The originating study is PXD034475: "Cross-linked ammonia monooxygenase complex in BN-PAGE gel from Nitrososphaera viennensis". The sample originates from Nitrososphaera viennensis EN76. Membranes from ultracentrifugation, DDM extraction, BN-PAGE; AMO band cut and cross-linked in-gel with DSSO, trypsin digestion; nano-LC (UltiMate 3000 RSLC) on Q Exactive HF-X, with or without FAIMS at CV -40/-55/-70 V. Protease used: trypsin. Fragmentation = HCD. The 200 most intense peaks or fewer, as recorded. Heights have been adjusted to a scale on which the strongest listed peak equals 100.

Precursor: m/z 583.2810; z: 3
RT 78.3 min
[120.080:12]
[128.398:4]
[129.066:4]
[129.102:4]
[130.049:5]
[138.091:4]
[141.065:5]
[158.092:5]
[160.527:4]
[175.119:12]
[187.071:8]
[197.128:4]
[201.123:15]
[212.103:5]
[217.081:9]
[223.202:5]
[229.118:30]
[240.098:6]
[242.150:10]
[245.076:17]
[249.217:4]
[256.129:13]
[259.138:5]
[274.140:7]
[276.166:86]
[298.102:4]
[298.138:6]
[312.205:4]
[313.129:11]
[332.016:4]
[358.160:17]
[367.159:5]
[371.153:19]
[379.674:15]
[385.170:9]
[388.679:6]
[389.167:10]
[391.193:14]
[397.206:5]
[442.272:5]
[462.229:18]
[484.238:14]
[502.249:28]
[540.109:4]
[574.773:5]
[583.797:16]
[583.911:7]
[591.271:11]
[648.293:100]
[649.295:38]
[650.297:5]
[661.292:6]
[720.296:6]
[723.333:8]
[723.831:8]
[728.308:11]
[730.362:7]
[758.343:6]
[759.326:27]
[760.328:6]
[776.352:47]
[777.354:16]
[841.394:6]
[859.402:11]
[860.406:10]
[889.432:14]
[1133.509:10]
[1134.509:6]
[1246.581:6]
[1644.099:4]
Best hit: IDSSVIDELQGEADTR
Reliability: confident, 99%
Formula: C71H118N20O31
Monoisotopic mass: 1746.8272 Da
Error: -3.4 ppm
Share of listed intensity explained: 77%
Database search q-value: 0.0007
From protein: Uncharacterized protein (NVIE_003980, A0A060HLY3)
Residues whose order the peaks leave open: I1-D2, S3-V5
Annotated peaks: y1-NH3 = 158.092 | y1 = 175.119 | GE internal = 187.071 | a2 = 201.123 | DT internal = 217.081 | b2 = 229.118 | LQ internal = 242.150 | DE internal = 245.076 | SSV-H2O internal = 256.129 | y2-NH3 = 259.138 | SSV internal = 274.140 | y2 = 276.166 | b3-H2O = 298.138 | IDE internal = 358.160 | y7-H2O 2+ = 379.674 | b4-H2O = 385.170 | y7 2+ = 388.679 | DSSV internal = 389.167 | y3 = 391.193 | y4 = 462.229 | b5-H2O = 484.238 | b5 = 502.249 | y5 = 591.271 | y6 = 648.293 | y6 iso1 = 649.295 | y6 iso2 = 650.297 | b7 = 730.362 | y7-H2O = 758.343 | y7-NH3 = 759.326 | y7-NH3 iso1 = 760.328 | y7 = 776.352 | y7 iso1 = 777.354 | b8-H2O = 841.394 | b8 = 859.402 | b8 iso1 = 860.406 | y8 = 889.432 | y10 = 1133.509 | y10 iso1 = 1134.509 | y11 = 1246.581